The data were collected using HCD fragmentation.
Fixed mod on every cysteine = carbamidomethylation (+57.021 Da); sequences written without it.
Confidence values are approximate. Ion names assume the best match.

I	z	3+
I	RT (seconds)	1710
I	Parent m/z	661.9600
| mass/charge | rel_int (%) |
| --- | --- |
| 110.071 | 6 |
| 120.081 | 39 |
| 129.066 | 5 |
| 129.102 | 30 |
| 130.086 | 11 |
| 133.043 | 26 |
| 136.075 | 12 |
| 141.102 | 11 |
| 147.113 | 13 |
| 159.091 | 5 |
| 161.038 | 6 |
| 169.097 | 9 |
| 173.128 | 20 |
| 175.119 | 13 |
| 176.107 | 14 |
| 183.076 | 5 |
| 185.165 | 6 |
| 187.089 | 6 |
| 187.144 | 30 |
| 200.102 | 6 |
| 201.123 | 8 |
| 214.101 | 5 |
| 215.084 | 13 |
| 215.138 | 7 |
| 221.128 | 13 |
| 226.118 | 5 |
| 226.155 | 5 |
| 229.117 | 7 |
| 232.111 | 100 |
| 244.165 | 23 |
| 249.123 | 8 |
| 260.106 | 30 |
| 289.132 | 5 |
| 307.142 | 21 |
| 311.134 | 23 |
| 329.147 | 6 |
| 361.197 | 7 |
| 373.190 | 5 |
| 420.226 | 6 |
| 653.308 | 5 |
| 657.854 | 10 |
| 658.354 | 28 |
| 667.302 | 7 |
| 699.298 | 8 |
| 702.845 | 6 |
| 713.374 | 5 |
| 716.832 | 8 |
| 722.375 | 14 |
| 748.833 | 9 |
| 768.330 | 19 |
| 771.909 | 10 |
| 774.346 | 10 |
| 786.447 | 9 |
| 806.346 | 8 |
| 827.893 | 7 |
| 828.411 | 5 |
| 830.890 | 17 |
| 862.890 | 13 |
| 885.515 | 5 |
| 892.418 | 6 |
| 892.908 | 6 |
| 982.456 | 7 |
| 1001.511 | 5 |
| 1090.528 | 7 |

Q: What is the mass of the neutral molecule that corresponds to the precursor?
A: With 1.00728 as the proton mass, (m/z − 1.00728) × 3 = 1982.858 Da.

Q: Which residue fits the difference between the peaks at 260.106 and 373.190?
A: The gap equals 113.084 and corresponds to leucine or isoleucine (L/I), which has a residue mass of 113.084.

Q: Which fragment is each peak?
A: 147.11 y1; 307.14 y2; 420.23 y3; 1090.53 y10; 699.30 y12(2+); 748.83 y13(2+); 806.35 y14(2+); 862.89 y15(2+); 260.11 b2; 373.19 b3; 129.10 y1-18; 130.09 y1-17; 289.13 y2-18; 667.30 y12-64(2+); 716.83 y13-64(2+); 774.35 y14-64(2+); 830.89 y15-64(2+); 133.04 a1; 232.11 a2

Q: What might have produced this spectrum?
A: CVLDVCM(+15.99)GGGDRDILCK, 0.90